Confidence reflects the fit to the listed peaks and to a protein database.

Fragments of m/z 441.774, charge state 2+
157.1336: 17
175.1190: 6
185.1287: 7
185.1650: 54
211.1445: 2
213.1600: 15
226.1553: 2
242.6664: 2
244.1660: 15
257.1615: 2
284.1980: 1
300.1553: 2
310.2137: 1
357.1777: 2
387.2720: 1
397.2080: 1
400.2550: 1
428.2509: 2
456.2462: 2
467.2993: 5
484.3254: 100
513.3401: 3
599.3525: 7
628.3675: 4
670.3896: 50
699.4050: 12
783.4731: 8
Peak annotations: [(175.12, "y1"), (185.17, "a2"), (211.14, "int(PL)"), (213.16, "b2"), (242.67, "y4++"), (257.16, "y2-NH3"), (284.20, "b3"), (300.16, "int(IAD)"), (310.21, "int(PLV)"), (387.27, "y3"), (397.21, "int(IADP)"), (467.30, "y4-NH3"), (484.33, "y4"), (599.35, "y5"), (670.39, "y6"), (783.47, "y7")]
ID: VIADPLVR (0.50); alternatively VLADPLVR (0.50)
Observed mass: 881.533 Da
Looks chimeric with: ALADLGVPK (2+, m/z 442.27): b2 185.13, y2 244.17, y4 400.26, y5 513.34, y6 628.37, y7 699.41

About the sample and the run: Taxon: Ferrimicrobium acidiphilum DSM 19497. Sample details: strain: DSM 19497; material: cells. The proteins had been digested by trypsin. Fragmentation: HCD; instrument: Orbitrap Fusion.